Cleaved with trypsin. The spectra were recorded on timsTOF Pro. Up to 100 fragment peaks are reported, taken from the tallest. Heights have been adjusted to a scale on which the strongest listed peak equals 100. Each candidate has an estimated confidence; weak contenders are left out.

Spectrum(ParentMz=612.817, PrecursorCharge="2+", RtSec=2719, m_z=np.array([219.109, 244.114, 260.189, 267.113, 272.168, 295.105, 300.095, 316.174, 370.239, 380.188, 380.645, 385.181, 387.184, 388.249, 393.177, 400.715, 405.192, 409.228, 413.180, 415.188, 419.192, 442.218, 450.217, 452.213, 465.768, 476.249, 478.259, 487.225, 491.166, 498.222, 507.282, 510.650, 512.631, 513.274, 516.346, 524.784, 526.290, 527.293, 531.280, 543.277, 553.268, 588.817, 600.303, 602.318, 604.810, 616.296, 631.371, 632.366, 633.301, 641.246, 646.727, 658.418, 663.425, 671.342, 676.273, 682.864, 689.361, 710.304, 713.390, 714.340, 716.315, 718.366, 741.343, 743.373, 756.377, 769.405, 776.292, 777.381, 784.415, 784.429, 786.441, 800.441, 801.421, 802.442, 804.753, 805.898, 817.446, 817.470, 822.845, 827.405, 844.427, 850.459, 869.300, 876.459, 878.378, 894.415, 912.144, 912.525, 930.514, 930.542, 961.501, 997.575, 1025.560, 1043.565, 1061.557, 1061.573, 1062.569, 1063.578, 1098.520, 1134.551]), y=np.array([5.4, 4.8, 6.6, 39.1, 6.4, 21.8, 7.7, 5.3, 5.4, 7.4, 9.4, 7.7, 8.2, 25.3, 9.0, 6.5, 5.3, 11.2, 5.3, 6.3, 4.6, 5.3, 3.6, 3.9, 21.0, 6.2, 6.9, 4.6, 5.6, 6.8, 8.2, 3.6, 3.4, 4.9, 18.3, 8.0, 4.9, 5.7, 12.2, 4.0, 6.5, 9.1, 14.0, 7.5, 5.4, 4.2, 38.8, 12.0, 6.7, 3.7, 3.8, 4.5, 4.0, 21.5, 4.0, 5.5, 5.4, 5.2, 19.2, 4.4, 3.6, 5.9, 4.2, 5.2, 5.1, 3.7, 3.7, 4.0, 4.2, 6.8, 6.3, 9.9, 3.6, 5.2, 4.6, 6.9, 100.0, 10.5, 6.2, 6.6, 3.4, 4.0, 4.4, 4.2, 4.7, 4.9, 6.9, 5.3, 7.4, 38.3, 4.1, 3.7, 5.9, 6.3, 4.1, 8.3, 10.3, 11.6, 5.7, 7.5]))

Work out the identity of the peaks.
- 388.249: y4
- 516.346: y5
- 631.371: y6
- 817.446: y7
- 409.228: y7 2+
- 930.542: y8
- 465.768: y8 2+
- 1061.573: y9
- 531.280: y9 2+
- 295.105: b2
- 419.192: b6 2+
- 894.415: b7
- 370.239: y4-H2O
- 400.715: y7-NH3 2+
- 912.525: y8-H2O
- 1043.565: y9-H2O
- 267.113: a2
- 487.225: int. WDKG
- 1062.569: y9 isotope
- 1063.578: y9 2nd isotope

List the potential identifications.
YMIWDKGLAK
Confidence: 99%
Other candidates: none

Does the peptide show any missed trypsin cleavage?
Missed after K6; count 1.

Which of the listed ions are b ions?
b2, b6 and b7.

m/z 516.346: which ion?
m/z 516.346 represents y5, namely the last 5 residues (KGLAK), charge 1+.

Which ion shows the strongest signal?
m/z 817.446 = y7; the last 7 residues (WDKGLAK), charge 1+.